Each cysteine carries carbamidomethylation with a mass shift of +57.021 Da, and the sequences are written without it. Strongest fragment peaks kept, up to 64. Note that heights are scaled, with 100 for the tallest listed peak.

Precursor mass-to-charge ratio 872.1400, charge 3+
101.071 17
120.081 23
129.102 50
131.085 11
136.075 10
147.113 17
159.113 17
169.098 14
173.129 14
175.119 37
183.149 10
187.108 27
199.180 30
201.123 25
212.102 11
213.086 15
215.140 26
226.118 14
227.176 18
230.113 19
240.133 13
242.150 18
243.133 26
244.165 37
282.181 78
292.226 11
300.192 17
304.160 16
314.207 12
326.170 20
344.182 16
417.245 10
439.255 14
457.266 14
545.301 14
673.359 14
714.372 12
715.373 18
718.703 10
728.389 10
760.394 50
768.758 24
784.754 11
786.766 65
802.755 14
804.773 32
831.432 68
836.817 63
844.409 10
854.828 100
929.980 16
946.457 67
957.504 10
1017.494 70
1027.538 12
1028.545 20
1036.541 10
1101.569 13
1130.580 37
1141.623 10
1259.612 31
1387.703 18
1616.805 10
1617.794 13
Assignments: y1 +R at 175.12; y2 +E at 304.16; y3 +L at 417.25; y4 +Q at 545.30; y5 +Q at 673.36; y6 +S at 760.39; y7 +A at 831.43; y8 +D at 946.46; y9 +A at 1017.49; y10 +L at 1130.58; y11 +E at 1259.61; y12 +K at 1387.70; y14 +TQ[+0.9840] at 1617.79; y16 2+ +LQ at 929.98; y19 2+ +ETL at 1101.57; b2 +VS at 187.11; b3 +L at 300.19; b2-H2O at 169.10; b3-H2O at 282.18; a2 at 159.11; int SL-CO at 173.13; int LL-CO at 199.18; int SL at 201.12; int QT-H2O at 212.10; int TL at 215.14; int LL at 227.18; int QT at 230.11; int LQ at 242.15; int LE at 243.13; int SLL at 314.21; int LET-H2O at 326.17; int LET at 344.18; int LLET at 457.27; imm Q at 101.07
Rank 1: VSLLETLLQTQ[+0.9840]KELADASQQLER
Conf.: possible, 55%
Not ruled out: VSLLETLLQ[+0.9840]TQKELADASQQLER [unlikely, 30%]; VSLLETLLQTQKELADASQQLER with an M+1 precursor [unlikely, 10%]
Protein: Centrosome-associated protein CEP250 (CEP250, Q9BV73)

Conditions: organism=Homo sapiens. Conditions of this sample: material: peripheral blood mononuclear cells; treatment: inflammatory stimulation; extract: nuclear proteins; method: Q Exactive LC-MS/MS. Digest: trypsin. Fragmentation method: HCD.